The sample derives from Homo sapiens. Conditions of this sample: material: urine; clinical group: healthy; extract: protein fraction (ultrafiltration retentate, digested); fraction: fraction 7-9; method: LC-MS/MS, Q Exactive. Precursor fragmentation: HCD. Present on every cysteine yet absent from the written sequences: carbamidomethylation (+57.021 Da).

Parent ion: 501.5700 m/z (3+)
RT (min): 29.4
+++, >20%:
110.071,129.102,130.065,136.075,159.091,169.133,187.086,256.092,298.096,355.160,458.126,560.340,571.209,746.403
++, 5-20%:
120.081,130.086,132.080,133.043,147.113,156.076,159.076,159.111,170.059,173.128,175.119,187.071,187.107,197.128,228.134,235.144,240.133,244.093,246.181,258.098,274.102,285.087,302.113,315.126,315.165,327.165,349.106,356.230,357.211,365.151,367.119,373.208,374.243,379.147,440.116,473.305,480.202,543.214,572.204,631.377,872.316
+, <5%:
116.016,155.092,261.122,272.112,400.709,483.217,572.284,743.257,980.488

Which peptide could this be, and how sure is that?
HCCLWDASVQVK (99%)

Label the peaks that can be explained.
159.091 (Imm-W), 110.071 (Imm-H), 571.209 (b4), 129.102 (y1-H2O), 256.092 (int DAS-H2O), 746.403 (y7), 458.126 (b3), 298.096 (b2), 560.340 (y5), 631.377 (y6), 274.102 (int DAS), 147.113 (y1), 187.107 (int SV), 228.134 (int VQ), 187.071 (int DA), 159.111 (int SV-CO), 315.165 (int SVQ), 543.214 (a4), 159.076 (int AS), 440.116 (b3-H2O), 130.086 (y1-NH3), 357.211 (y3-NH3), 133.043 (Imm-C(cam)), 246.181 (y2), 473.305 (y4), 356.230 (y3-H2O), 302.113 (int WD), 374.243 (y3), 379.147 (b5 2+), 872.316 (b6)

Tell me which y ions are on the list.
y1, y2, y3, y4, y5, y6 and y7.

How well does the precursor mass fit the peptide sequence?
The computed m/z is 501.5675; the error is therefore +5.0 ppm.

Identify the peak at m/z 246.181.
m/z: 246.181 | Ion: y2 | Description: the last 2 residues (VK), charge 1+